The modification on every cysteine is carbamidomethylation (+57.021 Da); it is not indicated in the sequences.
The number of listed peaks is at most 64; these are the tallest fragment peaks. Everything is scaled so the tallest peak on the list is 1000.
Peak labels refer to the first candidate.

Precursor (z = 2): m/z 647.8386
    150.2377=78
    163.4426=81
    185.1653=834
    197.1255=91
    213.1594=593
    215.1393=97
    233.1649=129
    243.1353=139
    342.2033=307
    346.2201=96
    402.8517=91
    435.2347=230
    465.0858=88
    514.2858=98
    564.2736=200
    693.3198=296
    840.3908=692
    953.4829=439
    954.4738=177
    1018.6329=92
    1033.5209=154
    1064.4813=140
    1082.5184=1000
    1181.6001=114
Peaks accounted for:
* 185.17 = a2
* 213.16 = b2
* 215.14 = int EL-CO
* 243.14 = int EL
* 342.20 = b3
* 435.23 = y3
* 564.27 = y4
* 693.32 = y5
* 840.39 = y6
* 953.48 = y7
* 1082.52 = y8
* 1181.60 = y9
Call: LVELFEEYPR 0.99
Mods: none | Molecular formula: C61H91N13O18 | Precursor mass error: +1.7 ppm | Intensity explained: 79% | Cleavages seen: 7 of 9 | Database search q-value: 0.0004 | Source protein: Large ribosomal subunit protein uL10 (BV898_00830, A0A1W0XCG1) | Neutral mass: 1293.663 Da | Residues the ladder does not order: Y8-R10

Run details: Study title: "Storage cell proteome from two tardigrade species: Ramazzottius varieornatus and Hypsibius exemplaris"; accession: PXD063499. Organisms in this study: Ramazzottius varieornatus and Hypsibius exemplaris. Two tardigrade species with different desiccation tolerance were compared by proteomics of their isolated storage cells, aiming to identify protein differences that could explain the tolerance disparity. Storage cells were isolated from starved adult animals of each species. Recorded for this sample: material: storage cells; treatment: starved 48 h. Protease: trypsin. Spectra were acquired by HCD fragmentation; the instrument was Orbitrap Exploris 480.